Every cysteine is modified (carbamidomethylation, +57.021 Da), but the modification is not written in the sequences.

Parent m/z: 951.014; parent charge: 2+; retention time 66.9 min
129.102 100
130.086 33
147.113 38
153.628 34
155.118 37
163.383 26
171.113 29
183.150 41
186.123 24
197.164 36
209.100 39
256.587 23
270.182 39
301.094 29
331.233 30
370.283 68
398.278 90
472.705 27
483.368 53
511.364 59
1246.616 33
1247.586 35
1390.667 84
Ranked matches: {"KVAVIGSGPSGLTCAGDLAK": "90%"}
Modified residues: only the fixed ones
Elemental formula: C81H141N23O27S
Matched intensity: 62%
Bond coverage: 5 of 19
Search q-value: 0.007
Neutral mass: 1900.013 Da
Order not fixed by the main ion series: K1-V4, G6-S7, G8-D17, L18-A19
Peak annotations:
m/z 129.102: y1-H2O
m/z 398.278: b4
m/z 1390.667: y15
m/z 370.283: a4
m/z 511.364: b5
m/z 483.368: a5
m/z 270.182: internal VAV
m/z 147.113: y1
m/z 130.086: y1-NH3
m/z 1246.616: y13
m/z 331.233: y3

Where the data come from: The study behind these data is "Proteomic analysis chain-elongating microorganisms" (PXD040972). Sample conditions: organism: Clostridium kluyveri-dominated enrichment culture; material: cell pellet; medium: mineral medium. The protein sample was treated with trypsin for digestion. Instrument and fragmentation method: Q Exactive, HCD.